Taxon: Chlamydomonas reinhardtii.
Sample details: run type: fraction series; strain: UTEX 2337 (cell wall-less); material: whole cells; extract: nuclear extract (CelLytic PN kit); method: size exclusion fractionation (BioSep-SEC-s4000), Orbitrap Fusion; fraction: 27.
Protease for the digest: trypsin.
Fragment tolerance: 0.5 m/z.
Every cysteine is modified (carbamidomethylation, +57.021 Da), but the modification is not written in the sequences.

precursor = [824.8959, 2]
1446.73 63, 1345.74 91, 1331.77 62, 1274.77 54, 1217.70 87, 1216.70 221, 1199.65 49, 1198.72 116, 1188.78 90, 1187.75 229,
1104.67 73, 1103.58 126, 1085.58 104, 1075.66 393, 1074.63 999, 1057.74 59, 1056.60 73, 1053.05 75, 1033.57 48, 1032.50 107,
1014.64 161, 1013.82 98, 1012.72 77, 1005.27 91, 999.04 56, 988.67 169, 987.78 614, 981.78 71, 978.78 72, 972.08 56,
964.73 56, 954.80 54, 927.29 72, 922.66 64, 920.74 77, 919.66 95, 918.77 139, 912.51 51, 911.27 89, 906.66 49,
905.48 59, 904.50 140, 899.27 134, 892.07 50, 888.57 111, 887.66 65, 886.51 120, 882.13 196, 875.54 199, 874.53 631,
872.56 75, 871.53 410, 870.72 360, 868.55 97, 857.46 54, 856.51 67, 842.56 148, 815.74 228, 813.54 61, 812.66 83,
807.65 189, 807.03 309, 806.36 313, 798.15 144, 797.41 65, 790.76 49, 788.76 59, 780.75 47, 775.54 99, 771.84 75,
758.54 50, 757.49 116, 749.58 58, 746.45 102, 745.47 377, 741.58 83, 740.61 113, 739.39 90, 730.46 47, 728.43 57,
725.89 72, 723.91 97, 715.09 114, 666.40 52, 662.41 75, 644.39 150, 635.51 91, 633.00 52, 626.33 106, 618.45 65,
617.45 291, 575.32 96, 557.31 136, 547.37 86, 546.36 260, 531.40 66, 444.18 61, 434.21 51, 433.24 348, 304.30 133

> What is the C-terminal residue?
Arginine (R)

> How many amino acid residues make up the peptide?
15 amino acid residues.

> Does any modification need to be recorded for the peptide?
No, none.

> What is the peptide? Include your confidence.
AMDGSLSLEQALEER, probability 0.99

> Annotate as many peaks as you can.
ion	m/z
y2	304.30
y3	433.24
b5-H2O	444.18
y4	546.36
b6-H2O	557.31
b6	575.32
y5	617.45
y5 iso1	618.45
b7-H2O	644.39
b7	662.41
y12++	666.40
y13-H2O++	715.09
y13++	723.91
y6-NH3	728.43
y6	745.47
y6 iso1	746.45
b8-H2O	757.49
b8-H2O iso1	758.54
b8	775.54
y7-H2O	856.51
y7	874.53
y7 iso1	875.54
b9-H2O	886.51
b9-H2O iso1	887.66
b9	904.50
b9 iso1	905.48
y8	987.78
y8 iso1	988.67
b10-H2O	1014.64
b10	1032.50
b10 iso1	1033.57
y9-H2O	1056.60
y9-H2O iso1	1057.74
y9	1074.63
y9 iso1	1075.66
b11-H2O	1085.58
b11	1103.58
b11 iso1	1104.67
y10	1187.75
y10 iso1	1188.78
b12-H2O	1198.72
b12	1216.70
b12 iso1	1217.70
y11	1274.77
y12	1331.77
b13	1345.74

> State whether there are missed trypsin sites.
No.